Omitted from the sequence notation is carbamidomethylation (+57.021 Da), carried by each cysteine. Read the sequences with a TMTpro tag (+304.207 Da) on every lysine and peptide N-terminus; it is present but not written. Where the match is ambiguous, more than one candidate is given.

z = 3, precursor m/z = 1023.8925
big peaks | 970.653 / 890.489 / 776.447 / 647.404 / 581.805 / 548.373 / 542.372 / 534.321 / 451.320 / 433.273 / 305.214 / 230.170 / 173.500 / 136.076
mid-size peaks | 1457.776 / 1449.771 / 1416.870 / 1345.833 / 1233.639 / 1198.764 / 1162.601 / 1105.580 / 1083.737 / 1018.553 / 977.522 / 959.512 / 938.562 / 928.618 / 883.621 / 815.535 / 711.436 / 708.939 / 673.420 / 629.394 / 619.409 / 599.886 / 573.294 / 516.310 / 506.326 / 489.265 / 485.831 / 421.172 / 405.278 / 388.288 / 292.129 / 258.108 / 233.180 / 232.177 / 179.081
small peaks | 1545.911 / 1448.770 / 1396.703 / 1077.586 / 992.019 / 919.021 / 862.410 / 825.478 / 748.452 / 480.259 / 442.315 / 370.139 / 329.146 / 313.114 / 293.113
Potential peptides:
1. QTIENSQGAYQEAFDISKK, 0.99
Mods: only the fixed ones | Elemental formula: C117[13C]21H220N28[15N]6O43 | Calculated monoisotopic mass: 3068.6600 Da | Precursor error: -1.4 ppm | Explained intensity: 67% | Protein: 14-3-3 protein theta (Ywhaq, P68255) | Residues: 140-158 | Species: Rattus norvegicus | Observed mass: 3068.656 Da
Annotated peaks:
- imm Y, 136.08
- int QE, 258.11
- int YQ, 292.13
- intact tag, 305.21
- int QEA, 329.15
- a1, 405.28
- int YQE, 421.17
- b1, 433.27
- y2++, 442.32
- y1, 451.32
- y3++, 485.83
- a2, 506.33
- b2-H2O, 516.31
- b2, 534.32
- y4++, 542.37
- y5++, 599.89
- a3, 619.41
- b3-H2O, 629.39
- b3, 647.40
- y6++, 673.42
- y7++, 708.94
- a4, 748.45
- b4, 776.45
- y2, 883.62
- b5, 890.49
- y10++, 919.02
- b6-H2O, 959.51
- y3, 970.65
- b6, 977.52
- a7, 1077.59
- y4, 1083.74
- b7, 1105.58
- b8, 1162.60
- y5, 1198.76
- b9, 1233.64
- y6, 1345.83
- b10, 1396.70
- y7, 1416.87
- y8, 1545.91

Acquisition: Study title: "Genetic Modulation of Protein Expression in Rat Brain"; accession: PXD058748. The sample derives from Rattus norvegicus. The sample: material: whole brain. The proteins had been digested by trypsin. Instrument: Orbitrap Fusion (fragmentation by HCD).